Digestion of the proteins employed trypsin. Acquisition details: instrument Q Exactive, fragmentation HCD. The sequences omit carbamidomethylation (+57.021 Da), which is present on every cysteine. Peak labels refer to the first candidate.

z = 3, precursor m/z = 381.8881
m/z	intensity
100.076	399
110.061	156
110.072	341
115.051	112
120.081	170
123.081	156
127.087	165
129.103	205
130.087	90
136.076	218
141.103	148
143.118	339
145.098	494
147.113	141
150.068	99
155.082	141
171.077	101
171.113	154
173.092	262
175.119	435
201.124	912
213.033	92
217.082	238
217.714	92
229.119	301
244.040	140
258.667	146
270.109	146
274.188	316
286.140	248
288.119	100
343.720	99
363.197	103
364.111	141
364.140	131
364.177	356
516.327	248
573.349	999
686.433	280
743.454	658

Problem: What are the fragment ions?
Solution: 143.118: internal LG-CO, 145.098: a2, 155.082: b2-H2O, 171.113: internal LG, 173.092: b2, 175.119: y1, 201.124: internal DL-CO, 217.082: internal TD, 229.119: internal DL, 258.667: y3^2, 270.109: b3-H2O, 274.188: y2, 286.140: internal DLG, 288.119: b3, 343.720: y5^2, 516.327: y3, 573.349: y4, 686.433: y5, 743.454: y6

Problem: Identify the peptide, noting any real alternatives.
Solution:
1) ATDLGLGK[GG]VR - 99%

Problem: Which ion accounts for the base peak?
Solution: At m/z 573.349 the ion is y4, which denotes the last 4 residues (GKVR), charge 1+.

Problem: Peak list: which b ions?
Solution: b2 and b3.

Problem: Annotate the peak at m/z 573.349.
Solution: Peak m/z 573.349 -> y4: the last 4 residues (GKVR), charge 1+.

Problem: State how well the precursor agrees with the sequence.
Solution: With a calculated m/z of 381.8875, the error comes to +1.5 ppm.